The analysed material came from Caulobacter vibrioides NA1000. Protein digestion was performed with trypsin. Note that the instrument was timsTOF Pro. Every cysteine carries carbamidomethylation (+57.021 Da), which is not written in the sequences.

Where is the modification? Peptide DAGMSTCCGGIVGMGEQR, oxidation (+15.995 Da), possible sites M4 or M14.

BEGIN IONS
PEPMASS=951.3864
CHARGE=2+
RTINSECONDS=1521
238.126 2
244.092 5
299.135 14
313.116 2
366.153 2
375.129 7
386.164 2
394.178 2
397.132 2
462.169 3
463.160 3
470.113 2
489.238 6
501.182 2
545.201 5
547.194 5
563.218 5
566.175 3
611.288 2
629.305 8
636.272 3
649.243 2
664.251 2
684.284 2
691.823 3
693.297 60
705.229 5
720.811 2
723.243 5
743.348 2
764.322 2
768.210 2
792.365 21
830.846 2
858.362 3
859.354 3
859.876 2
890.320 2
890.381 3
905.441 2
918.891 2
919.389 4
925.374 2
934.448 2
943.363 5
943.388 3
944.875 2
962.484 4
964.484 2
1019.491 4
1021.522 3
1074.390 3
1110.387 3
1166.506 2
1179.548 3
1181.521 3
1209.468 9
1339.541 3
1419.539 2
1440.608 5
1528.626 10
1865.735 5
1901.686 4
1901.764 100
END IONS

The fragment evidence, y6 at 693.297, y7 at 792.365 and b12 at 1209.468, agrees with M14 but not with M4. It is on M14, making the peptide DAGMSTCCGGIVGM[+15.9949]GEQR.

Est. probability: 0.99
Ion assignments:
  244.092 b3
  375.129 b4
  462.169 b5
  489.238 y4
  545.201 b6-H2O
  563.218 b6
  636.272 y5
  693.297 y6
  705.229 b7-H2O
  720.811 y13(2+)
  723.243 b7
  764.322 y14(2+)
  792.365 y7
  858.362 y16(2+)
  905.441 y8
  919.389 precursor-CH4SO(2+)
  962.484 y9
  1019.491 y10
  1110.387 b11
  1209.468 b12
  1339.541 y12
  1440.608 y13
  1901.764 precursor